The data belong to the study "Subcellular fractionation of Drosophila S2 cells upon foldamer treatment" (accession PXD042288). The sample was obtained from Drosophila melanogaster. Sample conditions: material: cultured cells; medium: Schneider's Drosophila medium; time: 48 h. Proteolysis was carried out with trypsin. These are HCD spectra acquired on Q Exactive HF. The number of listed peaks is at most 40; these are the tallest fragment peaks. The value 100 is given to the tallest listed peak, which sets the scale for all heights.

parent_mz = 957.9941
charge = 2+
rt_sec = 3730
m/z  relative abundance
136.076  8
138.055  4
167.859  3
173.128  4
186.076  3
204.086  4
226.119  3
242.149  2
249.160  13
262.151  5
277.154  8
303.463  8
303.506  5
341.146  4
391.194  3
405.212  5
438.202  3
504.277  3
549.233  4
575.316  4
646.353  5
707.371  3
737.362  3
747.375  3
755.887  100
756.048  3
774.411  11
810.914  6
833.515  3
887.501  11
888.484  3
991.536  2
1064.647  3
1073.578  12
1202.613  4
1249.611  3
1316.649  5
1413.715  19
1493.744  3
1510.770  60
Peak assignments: {"y13²⁺": 755.887, "y13": 1510.770, "y12": 1413.715, "a2": 249.160, "y9": 1073.578, "y7": 774.411, "y8": 887.501, "b2": 277.154, "immonium Y": 136.076, "y14-H2O²⁺": 810.914, "y2": 262.151, "b3": 405.212, "y11": 1316.649, "y6": 646.353, "y5": 575.316, "internal PNE": 341.146, "y10": 1202.613, "internal PPNE": 438.202, "y13-NH3": 1493.744, "y4": 504.277, "y3": 391.194, "y12²⁺": 707.371, "y13-NH3²⁺": 747.375, "internal PPNEWI": 737.362, "internal QP": 226.119, "internal LQ": 242.149}
Peptide matches:
1) YLQPPNEWIQAALESR (secure, 99%)
Modifications: none
Elemental formula: C87H131N23O26
Calculated mass: 1913.9636 Da
Precursor mass error: +5.3 ppm
Explained intensity: 86%
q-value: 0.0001
Source protein: 60S ribosomal export protein NMD3 (Nmd3, Q9UB80)
Location: 71-86
Observed mass: 1913.974 Da